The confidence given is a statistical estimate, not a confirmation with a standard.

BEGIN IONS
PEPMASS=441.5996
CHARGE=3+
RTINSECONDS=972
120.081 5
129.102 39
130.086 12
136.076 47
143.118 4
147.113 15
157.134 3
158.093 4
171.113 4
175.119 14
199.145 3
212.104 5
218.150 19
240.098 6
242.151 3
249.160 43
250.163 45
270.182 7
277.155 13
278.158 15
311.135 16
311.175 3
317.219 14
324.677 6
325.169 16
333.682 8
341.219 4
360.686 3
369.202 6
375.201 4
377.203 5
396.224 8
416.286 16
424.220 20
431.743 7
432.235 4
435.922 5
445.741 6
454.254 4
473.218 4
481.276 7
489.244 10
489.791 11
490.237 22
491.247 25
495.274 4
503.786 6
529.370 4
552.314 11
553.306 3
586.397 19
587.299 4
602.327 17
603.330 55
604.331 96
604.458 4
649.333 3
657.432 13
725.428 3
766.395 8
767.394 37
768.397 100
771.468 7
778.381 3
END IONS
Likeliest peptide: QE[Dehydrated]ALKNAGIVVAK, good, 85%
Molecular formula: C59H103N17O17
Calculated mass: 1321.7718 Da
Precursor error: +3.9 ppm
Intensity explained: 33%
Bond coverage: 11 of 12
Protein: Succinate--CoA ligase [ADP-forming] subunit alpha (sucD, B2UMH4)
Taxon: Akkermansia muciniphila
Marked peaks: y(1)-H2O (129.102); y(1)-NH3 (130.086); y(1) (147.113); a(2) (212.104); y(2) (218.150); b(2) (240.098); int(AGI) (242.151); int(GIV) (270.182); b(3) (311.135); y(3) (317.219); b(6)-H2O++ (324.677); b(6)-NH3++ (325.169); b(6)++ (333.682); int(AGIV) (341.219); b(7)-NH3++ (360.686); b(7)++ (369.202); a(4) (396.224); y(4) (416.286); b(4) (424.220); precursor-NH3+++ (435.922); b(9)-NH3++ (445.741); b(9)++ (454.254); b(10)-NH3++ (495.274); b(10)++ (503.786); y(5) (529.370); b(5) (552.314); y(6) (586.397); b(6)-NH3 (649.333); y(7) (657.432); y(8) (771.468)

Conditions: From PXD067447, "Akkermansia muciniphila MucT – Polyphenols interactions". Organism(s): Akkermansia muciniphila ATCC BAA-835. Experimental condition: strain: MucT (ATCC BAA-835); material: cells; medium: basal medium; treatment: vehicle control; time: 12 h. For digestion, trypsin was used. Fragment spectra were generated by HCD and measured on Orbitrap Exploris 480.